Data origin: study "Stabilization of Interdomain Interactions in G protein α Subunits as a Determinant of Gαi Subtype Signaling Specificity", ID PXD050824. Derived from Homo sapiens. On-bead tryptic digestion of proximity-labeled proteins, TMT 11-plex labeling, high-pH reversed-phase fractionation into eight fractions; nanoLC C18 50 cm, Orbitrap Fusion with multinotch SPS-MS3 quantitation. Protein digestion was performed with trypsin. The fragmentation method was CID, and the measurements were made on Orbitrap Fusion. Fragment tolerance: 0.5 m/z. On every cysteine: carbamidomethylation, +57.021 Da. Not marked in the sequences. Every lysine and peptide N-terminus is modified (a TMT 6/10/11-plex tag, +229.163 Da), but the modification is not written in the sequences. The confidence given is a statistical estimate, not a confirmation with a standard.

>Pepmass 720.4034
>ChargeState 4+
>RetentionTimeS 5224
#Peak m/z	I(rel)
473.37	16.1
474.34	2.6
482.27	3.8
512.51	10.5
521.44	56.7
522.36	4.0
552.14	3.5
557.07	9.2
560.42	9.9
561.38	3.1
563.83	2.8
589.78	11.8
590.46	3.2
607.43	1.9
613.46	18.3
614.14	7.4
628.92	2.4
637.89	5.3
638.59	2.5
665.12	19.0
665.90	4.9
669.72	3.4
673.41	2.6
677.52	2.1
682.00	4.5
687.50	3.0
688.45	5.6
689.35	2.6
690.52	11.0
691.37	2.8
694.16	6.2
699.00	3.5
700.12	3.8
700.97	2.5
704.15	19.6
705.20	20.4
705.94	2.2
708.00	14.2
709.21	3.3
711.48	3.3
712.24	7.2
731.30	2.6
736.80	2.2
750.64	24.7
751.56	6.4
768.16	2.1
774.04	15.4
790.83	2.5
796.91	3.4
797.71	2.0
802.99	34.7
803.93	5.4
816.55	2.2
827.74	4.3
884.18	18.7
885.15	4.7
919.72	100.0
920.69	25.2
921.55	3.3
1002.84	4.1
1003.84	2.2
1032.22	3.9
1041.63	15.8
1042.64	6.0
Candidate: APQAGAHTPLTPQPGLAPQQQSPK (0.90)
Elemental formula: C122[13C]8H210N34[15N]2O37; Theoretical neutral mass: 2877.5867 Da; Error: -0.8 ppm; Share of listed intensity explained: 54%; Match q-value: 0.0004; Organism: Homo sapiens; Order not fixed by the main ion series: A1-T11, P12-Q13, P14-G15, P18-Q19, P23-K24
What each peak is: 473.37 y2, 560.42 y3, 688.45 y4, 816.55 y5, 1041.63 y7, 521.44 y7(2+), 557.07 y8(2+), 613.46 y9(2+), 690.52 y11(2+), 802.99 y13(2+), 750.64 b13(2+), 884.18 b16(2+), 919.72 b17(2+), 474.34 y2+i, 561.38 y3+i, 689.35 y4+i